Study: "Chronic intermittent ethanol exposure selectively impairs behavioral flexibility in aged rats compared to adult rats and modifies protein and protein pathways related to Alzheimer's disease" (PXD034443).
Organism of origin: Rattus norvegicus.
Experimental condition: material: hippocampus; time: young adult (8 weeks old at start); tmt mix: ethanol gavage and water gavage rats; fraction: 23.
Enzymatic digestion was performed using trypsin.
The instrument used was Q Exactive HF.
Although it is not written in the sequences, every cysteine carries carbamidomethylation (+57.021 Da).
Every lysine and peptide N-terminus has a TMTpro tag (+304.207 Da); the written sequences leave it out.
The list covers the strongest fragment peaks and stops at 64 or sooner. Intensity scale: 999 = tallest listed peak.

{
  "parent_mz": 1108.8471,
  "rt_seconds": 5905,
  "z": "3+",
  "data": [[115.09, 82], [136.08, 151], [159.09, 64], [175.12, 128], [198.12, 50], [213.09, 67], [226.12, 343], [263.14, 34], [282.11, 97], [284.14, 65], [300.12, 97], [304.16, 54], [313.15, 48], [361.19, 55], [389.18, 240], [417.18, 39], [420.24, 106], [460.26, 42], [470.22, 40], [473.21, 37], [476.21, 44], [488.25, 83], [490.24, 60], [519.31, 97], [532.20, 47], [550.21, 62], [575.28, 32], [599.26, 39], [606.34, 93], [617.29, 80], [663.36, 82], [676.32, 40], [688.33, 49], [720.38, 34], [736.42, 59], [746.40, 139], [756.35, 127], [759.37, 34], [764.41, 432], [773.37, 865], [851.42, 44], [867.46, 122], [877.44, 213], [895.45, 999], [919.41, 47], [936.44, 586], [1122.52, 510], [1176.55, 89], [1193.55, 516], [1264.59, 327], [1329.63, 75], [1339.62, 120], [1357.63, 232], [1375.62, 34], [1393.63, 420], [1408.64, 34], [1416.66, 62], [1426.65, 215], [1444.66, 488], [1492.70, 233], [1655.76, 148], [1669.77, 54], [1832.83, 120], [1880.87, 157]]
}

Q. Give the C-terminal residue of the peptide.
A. Arginine, symbol R.

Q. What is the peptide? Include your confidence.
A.
#1 DVSGTMPDSYSPQYVEAAWYPWWER (prob. 99%)

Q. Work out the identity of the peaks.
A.
136.08: imm. Y
159.09: imm. W
175.12: y1
198.12: internal PQ-CO
213.09: internal PD
226.12: internal PQ
282.11: internal PDS-H2O
284.14: internal PW
300.12: internal PDS
304.16: y2
313.15: internal SPQ
389.18: internal PQY
420.24: b1
470.22: internal PWW
473.21: y3-NH3
476.21: internal YSPQ
488.25: internal PQYV
490.24: y3
519.31: b2
550.21: internal PDSYS
599.26: internal PWWE
606.34: b3
617.29: internal PQYVE
663.36: b4
676.32: y4
688.33: internal PQYVEA
736.42: a5
746.40: b5-H2O
756.35: y5-NH3
764.41: b5
773.37: y5
867.46: a6
877.44: b6-H2O
895.45: b6
919.41: y6-NH3
936.44: y6
1122.52: y7
1176.55: b9-H2O
1193.55: y8
1264.59: y9
1329.63: a10
1339.62: b10-H2O
1357.63: b10
1375.62: y10-H2O
1393.63: y10
1416.66: a11
1426.65: b11-H2O
1444.66: b11
1492.70: y11
1655.76: y12
1669.77: b13
1832.83: b14
1880.87: y14